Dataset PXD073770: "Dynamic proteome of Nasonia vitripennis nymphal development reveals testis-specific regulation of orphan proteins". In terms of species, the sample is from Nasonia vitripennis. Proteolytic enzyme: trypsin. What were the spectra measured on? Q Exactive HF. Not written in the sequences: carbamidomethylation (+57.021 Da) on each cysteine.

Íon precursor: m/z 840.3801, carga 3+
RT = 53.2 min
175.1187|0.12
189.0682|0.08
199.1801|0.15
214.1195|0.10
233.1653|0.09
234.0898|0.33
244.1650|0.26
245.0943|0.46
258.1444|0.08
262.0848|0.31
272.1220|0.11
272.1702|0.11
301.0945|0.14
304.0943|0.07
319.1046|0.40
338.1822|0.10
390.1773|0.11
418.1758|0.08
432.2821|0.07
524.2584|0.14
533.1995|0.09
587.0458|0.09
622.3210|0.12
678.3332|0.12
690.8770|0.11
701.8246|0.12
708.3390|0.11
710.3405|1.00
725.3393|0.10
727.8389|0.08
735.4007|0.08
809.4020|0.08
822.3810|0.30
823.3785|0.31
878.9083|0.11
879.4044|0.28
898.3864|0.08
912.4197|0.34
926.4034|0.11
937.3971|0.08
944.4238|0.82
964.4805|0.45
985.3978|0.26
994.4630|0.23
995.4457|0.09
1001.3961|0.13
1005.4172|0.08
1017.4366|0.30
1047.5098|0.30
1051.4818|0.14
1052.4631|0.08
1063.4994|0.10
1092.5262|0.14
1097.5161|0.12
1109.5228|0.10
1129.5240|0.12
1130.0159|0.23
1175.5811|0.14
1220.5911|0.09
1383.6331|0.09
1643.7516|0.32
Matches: {"CTGVDVPM[+15.9949]PYSEKIEYECTPK": "90%"}
PTMs: oxidation on M8; Precursor error: +4.7 ppm; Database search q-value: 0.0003; Protein: Pyruvate dehydrogenase E1 component subunit beta (100120848, A0A7M7LM47); Location: 323-343; Residues whose order the peaks leave open: C1-T2, P7-M8, P9-Y10, S11-I14, E15-T19, P20-K21
Peak identities: 244.1650 -> y2+, 926.4034 -> y7+, 1383.6331 -> y11+, 1643.7516 -> y13+, 822.3810 -> y13++, 944.4238 -> y15++, 1051.4818 -> y17++, 1129.5240 -> y19++, 262.0848 -> b2+, 319.1046 -> b3+, 418.1758 -> b4+, 533.1995 -> b5+, 390.1773 -> y6-H2O++, 1097.5161 -> y19-CH4SO++, 301.0945 -> b3-H2O+, 234.0898 -> a2+, 258.1444 -> int TGV, 272.1220 -> int GVD, 1130.0159 -> y19++ isotope